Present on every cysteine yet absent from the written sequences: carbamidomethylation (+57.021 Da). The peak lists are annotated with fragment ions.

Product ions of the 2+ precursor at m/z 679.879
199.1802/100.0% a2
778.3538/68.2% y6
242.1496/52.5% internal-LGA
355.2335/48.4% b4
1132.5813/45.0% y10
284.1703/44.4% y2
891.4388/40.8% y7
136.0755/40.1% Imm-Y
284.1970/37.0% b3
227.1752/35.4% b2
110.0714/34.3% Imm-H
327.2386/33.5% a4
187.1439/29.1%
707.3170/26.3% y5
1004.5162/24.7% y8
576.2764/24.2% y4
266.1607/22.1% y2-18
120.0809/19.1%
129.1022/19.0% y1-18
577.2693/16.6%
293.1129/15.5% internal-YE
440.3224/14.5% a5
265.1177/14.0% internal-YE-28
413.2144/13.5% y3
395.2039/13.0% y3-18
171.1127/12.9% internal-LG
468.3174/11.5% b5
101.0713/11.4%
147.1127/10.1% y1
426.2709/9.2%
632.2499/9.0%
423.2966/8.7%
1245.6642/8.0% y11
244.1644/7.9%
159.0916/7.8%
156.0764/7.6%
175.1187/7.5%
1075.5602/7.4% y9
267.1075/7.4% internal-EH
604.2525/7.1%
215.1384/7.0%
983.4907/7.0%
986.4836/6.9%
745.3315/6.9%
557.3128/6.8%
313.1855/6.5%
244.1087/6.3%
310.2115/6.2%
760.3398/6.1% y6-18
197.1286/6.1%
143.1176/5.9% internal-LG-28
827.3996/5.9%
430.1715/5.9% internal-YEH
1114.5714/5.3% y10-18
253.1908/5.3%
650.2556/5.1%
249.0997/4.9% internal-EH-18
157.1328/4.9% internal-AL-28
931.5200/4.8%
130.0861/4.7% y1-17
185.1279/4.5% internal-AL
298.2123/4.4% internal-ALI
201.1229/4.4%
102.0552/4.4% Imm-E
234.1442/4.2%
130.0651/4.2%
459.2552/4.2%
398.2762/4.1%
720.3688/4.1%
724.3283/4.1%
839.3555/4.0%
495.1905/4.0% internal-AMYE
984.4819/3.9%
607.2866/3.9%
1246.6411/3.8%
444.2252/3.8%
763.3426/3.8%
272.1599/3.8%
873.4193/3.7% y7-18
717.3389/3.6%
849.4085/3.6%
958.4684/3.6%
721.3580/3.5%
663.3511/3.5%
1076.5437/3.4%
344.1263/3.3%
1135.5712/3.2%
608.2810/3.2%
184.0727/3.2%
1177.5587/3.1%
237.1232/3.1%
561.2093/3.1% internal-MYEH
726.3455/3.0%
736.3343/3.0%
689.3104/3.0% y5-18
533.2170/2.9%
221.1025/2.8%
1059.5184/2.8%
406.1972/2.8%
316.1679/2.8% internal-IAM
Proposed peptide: ILGALIAMYEHK
Probability correct: 99%
Elemental formula: C63H103N15O16S
Theoretical neutral mass: 1357.7428 Da
Matched intensity: 73%
Bonds covered: 11 of 11
Neutral mass: 1357.743 Da
Cleavage: one end was not made by the enzyme

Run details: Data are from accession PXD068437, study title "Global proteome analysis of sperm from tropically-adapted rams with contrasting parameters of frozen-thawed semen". Origin (species): Ovis aries. Label-free shotgun proteomics of sperm from tropically adapted hair rams classified as high or low semen freezability based on the loss of post-thaw motility. Each ram contributed two pooled sperm samples, from odd- and even-numbered collection days, each run in technical duplicate. The aim was to find proteins linked to sperm cryotolerance. Conditions of this sample: strain: hair sheep. The protease here was trypsin. Note that the instrument was Q Exactive Plus.